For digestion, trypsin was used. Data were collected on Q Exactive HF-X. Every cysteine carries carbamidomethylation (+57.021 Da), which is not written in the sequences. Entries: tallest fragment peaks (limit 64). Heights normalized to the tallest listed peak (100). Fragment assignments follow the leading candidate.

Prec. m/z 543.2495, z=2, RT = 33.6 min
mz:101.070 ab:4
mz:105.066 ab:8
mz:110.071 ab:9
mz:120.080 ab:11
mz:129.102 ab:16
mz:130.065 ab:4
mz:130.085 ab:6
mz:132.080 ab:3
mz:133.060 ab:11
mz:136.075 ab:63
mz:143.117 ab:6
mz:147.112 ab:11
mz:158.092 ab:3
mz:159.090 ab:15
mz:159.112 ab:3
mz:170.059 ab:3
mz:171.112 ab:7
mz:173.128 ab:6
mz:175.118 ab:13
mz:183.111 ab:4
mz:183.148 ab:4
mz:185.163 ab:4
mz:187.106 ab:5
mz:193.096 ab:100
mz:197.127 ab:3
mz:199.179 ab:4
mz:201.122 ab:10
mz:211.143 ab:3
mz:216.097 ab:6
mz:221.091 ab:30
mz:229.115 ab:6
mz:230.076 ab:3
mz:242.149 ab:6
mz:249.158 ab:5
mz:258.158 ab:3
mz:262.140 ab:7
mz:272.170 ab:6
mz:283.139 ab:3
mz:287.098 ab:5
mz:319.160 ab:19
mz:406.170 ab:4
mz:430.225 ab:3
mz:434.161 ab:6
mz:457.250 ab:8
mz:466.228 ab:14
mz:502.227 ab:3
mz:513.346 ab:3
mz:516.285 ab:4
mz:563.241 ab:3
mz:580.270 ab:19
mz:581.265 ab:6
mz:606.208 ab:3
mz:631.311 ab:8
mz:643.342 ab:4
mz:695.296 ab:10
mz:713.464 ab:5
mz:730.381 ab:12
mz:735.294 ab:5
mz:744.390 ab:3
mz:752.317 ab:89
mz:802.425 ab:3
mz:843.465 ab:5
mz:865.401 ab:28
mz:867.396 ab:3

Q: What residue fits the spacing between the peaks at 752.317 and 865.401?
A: Observed difference: 113.084. Matching residue: leucine or isoleucine (L/I). Residue mass: 113.084.

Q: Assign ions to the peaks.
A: imm(F) at 120.080, y1-18 at 129.102, y1-17 at 130.085, imm(Y) at 136.075, internal IG-28 at 143.117, y1 at 147.112, internal IG at 171.112, a2 at 193.096, b2 at 221.091, internal DN at 230.076, y2 at 262.140, internal GDN at 287.098, y3 at 319.160, y4 at 466.228, y5-17 at 563.241, y5 at 580.270, y6 at 695.296, y7-17 at 735.294, y7 at 752.317, y8 at 865.401

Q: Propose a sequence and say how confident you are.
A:
- GYIGDNFGDK: 99%

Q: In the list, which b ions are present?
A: b2.

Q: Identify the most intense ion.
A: The peak at m/z 193.096 comes from a2, that is, the first 2 residues (GY), charge 1+, minus CO.